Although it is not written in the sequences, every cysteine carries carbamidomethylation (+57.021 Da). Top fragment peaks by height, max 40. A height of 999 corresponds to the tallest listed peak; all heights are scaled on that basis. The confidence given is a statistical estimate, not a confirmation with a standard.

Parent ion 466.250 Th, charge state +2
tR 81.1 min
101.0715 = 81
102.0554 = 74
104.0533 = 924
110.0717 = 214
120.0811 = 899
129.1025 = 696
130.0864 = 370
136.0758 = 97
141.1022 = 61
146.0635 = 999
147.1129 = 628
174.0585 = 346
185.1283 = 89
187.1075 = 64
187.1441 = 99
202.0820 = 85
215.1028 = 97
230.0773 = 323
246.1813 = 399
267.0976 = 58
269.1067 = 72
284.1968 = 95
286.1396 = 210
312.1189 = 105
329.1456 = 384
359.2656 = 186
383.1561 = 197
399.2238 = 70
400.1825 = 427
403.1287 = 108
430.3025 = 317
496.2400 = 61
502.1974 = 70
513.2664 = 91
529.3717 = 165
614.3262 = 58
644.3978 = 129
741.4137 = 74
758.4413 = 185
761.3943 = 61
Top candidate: [Acetyl]-MNDVAIVK 0.99
PTMs: acetylation on the N-terminus; Molecular formula: C40H70N10O13S; Share of listed intensity explained: 77%; Cleavages seen: 7 of 7; Protein: RAC-alpha serine/threonine-protein kinase (Akt1, P31750); Protein positions: 1-8; Taxon: Mus musculus
Marked peaks: [(146.06, "a1+"), (104.05, "immonium M"), (129.10, "y1-H2O+"), (147.11, "y1+"), (400.18, "int(NDVA)"), (246.18, "y2+"), (329.15, "int(NDV)"), (130.09, "y1-NH3+"), (174.06, "b1+"), (230.08, "int(ND)"), (430.30, "y4+"), (286.14, "int(DVA)"), (359.27, "y3+"), (758.44, "y7+"), (529.37, "y5+"), (644.40, "y6+"), (403.13, "b3+"), (215.10, "int(DV)"), (284.20, "int(VAI)"), (185.13, "int(AI)"), (202.08, "int(ND-CO)"), (741.41, "y7-NH3+"), (502.20, "b4+"), (399.22, "int(DVAI)"), (187.11, "int(DV-CO)")]

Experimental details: The sample comes from Mus musculus. Digestion was done with trypsin. Fragmentation by HCD.